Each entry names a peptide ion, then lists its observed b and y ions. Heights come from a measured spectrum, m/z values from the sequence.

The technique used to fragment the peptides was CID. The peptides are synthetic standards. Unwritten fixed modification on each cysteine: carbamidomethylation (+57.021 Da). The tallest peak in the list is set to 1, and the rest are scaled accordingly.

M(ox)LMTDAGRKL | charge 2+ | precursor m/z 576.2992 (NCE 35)
picco 260.197: 0.048 y2
picco 261.127: 0.080 b2
picco 330.195: 0.021 y6^2
picco 392.167: 0.108 b3
picco 416.298: 0.023 y3
picco 446.239: 0.050 y8^2
picco 446.704: 0.081 b8^2
picco 473.319: 0.072 y4
picco 510.752: 0.279 b9^2
picco 544.357: 1.000 y5
picco 608.242: 0.057 b5
picco 659.383: 0.049 y6
picco 679.279: 0.003 b6
picco 736.300: 0.016 b7
picco 760.431: 0.198 y7
picco 891.472: 0.142 y8
picco 892.402: 0.056 b8
picco 1004.556: 0.011 y9
picco 1020.497: 0.013 b9

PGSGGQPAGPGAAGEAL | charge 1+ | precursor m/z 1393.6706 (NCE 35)
picco 460.240: 0.003 y5
picco 484.215: 0.042 b6
picco 531.277: 0.004 y6
picco 581.268: 0.013 b7
picco 588.299: 0.004 y7
picco 652.305: 0.091 b8
picco 685.352: 0.150 y8
picco 709.326: 0.081 b9
picco 742.373: 0.206 y9
picco 806.379: 0.017 b10
picco 813.410: 0.010 y10
picco 863.401: 0.033 b11
picco 910.463: 1.000 y11
picco 934.438: 0.116 b12
picco 1005.475: 0.208 b13
picco 1038.521: 0.018 y12
picco 1062.496: 0.039 b14
picco 1095.543: 0.028 y13
picco 1152.564: 0.034 y14
picco 1191.539: 0.286 b15
picco 1239.596: 0.050 y15
picco 1262.576: 0.310 b16
picco 1296.618: 0.034 y16

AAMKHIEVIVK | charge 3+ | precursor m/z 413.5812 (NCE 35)
picco 143.081: 0.149 b2
picco 147.113: 0.223 y1
picco 180.136: 0.004 y3^2
picco 246.181: 0.127 y2
picco 270.142: 0.046 b5^2
picco 274.122: 0.052 b3
picco 294.192: 0.010 y5^2
picco 326.684: 0.129 b6^2
picco 350.734: 0.510 y6^2
picco 359.265: 0.141 y3
picco 391.205: 0.398 b7^2
picco 402.217: 0.806 b4
picco 419.263: 0.208 y7^2
picco 440.739: 0.433 b8^2
picco 458.334: 0.523 y4
picco 483.311: 0.390 y8^2
picco 497.281: 0.807 b9^2
picco 539.276: 0.289 b5
picco 546.815: 0.420 b10^2
picco 548.831: 1.000 y9^2
picco 584.350: 0.577 y10^2
picco 587.376: 0.434 y5
picco 652.360: 0.051 b6
picco 700.460: 0.138 y6
picco 781.403: 0.032 b7
picco 837.519: 0.223 y7
picco 880.471: 0.053 b8
picco 965.614: 0.003 y8
picco 993.555: 0.035 b9

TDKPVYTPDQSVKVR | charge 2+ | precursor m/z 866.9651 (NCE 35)
picco 274.187: 0.004 y2
picco 345.177: 0.012 b3
picco 402.282: 0.017 y3
picco 403.208: 0.002 b7^2
picco 416.238: 0.003 y7^2
picco 442.230: 0.006 b4
picco 464.764: 0.017 y8^2
picco 501.351: 0.007 y4
picco 509.248: 0.002 b9^2
picco 515.288: 0.005 y9^2
picco 541.298: 0.038 b5
picco 573.277: 0.002 b10^2
picco 588.383: 0.033 y5
picco 596.820: 0.035 y10^2
picco 646.354: 0.011 y11^2
picco 694.880: 0.401 y12^2
picco 704.361: 0.102 b6
picco 716.441: 0.227 y6
picco 730.375: 0.001 b13^2
picco 758.928: 1.000 y13^2
picco 779.909: 0.003 b14^2
picco 805.409: 0.121 b7
picco 816.441: 0.012 y14^2
picco 831.468: 0.023 y7
picco 902.462: 0.003 b8
picco 928.521: 0.509 y8
picco 1017.489: 0.110 b9
picco 1029.569: 0.333 y9
picco 1145.547: 0.007 b10
picco 1192.632: 0.264 y10
picco 1232.579: 0.002 b11
picco 1291.700: 0.048 y11
picco 1331.648: 0.010 b12
picco 1388.753: 0.379 y12
picco 1459.743: 0.007 b13
picco 1516.848: 0.001 y13
picco 1558.811: 0.014 b14